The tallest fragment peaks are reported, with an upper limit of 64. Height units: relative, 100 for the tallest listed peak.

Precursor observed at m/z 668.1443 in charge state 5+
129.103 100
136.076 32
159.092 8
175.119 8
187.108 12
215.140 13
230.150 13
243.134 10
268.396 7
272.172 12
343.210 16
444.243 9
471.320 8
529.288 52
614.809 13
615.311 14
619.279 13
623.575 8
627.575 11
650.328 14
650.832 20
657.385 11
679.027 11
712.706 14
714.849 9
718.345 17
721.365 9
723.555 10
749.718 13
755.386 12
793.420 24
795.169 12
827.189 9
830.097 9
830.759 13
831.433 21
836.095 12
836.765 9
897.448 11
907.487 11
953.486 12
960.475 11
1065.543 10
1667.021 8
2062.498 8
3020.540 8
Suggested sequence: [Acetyl]-TMKSEVLELETKIINHEAYGTSYKWAPR (confidence 0.99)
Chemical formula: C150H234N38O46S | Cleavages seen: 16 of 27 | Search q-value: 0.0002 | Taxon: Trichoplusia ni | Neutral mass: 3335.685 Da | Order not fixed by the main ion series: T1-E5, E10-K12, I13-H16, G20-T21, S22-Y23
Annotation:
y4	529.288
imm. Y	136.076
b7	831.433
y11^2+ M+1	650.832
b6	718.345
y3	343.210
y11^2+	650.328
y10^2+ M+1	615.311
y10^2+	614.809
b5	619.279
int LE-CO	215.140
int TK	230.150
y16^2+	953.486
y2	272.172
y21^3+	836.095
y19^3+	755.386
b8	960.475
y7	907.487
y5	657.385
y9	1065.543
int LE	243.134
y12^2+	714.849
int KSEV	444.243
y1	175.119
imm. W	159.092

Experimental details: Sample source (organism): Trichoplusia ni. Sample details: strain: High Five cells; material: purified recombinant human UBR4/KCMF1/CALM1 complex with copurified insect proteins; extract: HisTrap affinity and size-exclusion purification. The proteins had been digested by Asp-N. Instrument: Orbitrap Exploris 480, HCD.